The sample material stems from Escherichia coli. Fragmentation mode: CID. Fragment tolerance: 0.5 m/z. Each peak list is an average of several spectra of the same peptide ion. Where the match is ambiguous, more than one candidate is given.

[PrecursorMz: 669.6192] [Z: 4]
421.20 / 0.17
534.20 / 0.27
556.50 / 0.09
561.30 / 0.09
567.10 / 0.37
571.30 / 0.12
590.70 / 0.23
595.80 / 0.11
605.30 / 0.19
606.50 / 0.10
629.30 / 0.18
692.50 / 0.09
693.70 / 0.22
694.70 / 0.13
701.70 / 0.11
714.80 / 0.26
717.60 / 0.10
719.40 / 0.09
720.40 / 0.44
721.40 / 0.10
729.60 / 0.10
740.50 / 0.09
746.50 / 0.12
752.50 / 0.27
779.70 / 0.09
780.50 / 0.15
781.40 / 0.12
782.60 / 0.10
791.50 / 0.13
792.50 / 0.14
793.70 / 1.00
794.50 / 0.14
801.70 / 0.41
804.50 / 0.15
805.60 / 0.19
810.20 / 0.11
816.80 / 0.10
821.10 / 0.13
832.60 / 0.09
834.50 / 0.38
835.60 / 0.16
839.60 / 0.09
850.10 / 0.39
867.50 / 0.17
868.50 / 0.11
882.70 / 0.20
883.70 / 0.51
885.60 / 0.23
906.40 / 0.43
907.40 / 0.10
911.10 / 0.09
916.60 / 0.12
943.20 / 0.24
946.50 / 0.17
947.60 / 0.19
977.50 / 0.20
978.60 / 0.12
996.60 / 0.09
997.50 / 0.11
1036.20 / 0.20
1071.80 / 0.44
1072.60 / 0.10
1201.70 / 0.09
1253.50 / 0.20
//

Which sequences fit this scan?
LGEVTAVPGRPIPVAQLADADALM[Oxidation]VR
ID confidence: high, 99%

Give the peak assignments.
- y3, 421.20
- y4, 534.20
- b6, 571.30
- b12++, 595.80
- y5, 605.30
- y6, 720.40
- y6 13C, 721.40
- b15++, 729.60
- y7, 791.50
- b16++, 793.70
- b17++, 850.10
- b18++, 885.60
- y8, 906.40
- y8 13C, 907.40
- b19++, 943.20
- y9, 977.50
- b21++, 1036.20
- b22++, 1071.80
- y24++, 1253.50

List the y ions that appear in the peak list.
y3, y4, y5, y6, y7, y8, y9 and y24.